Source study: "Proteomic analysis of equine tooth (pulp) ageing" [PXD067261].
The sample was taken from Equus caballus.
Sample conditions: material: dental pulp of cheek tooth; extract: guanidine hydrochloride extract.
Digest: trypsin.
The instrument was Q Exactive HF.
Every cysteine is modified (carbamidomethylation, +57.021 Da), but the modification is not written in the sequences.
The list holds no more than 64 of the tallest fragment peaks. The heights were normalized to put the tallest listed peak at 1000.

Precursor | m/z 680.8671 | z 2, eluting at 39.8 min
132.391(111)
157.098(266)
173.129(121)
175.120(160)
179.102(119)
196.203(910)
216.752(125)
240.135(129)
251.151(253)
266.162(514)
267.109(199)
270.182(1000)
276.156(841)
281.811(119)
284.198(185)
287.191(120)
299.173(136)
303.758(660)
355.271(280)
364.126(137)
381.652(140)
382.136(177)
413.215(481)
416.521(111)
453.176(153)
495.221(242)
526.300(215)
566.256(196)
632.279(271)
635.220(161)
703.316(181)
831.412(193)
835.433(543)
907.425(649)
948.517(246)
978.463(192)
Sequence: VGLLAHEDIHKE, probability 99%
Mods: none; Bonds covered: 7 of 11
Interpreted peaks:
157.10 b(2)
251.15 internal-IH
266.16 internal-HK
267.11 internal-HE
270.18 b(3)
276.16 y(2)
284.20 internal-GLL
364.13 internal-HED-18
382.14 internal-HED
413.22 y(3)
453.18 internal-AHED
495.22 internal-HEDI
526.30 y(4)
835.43 b(8)
907.43 y(7)
948.52 b(9)
978.46 y(8)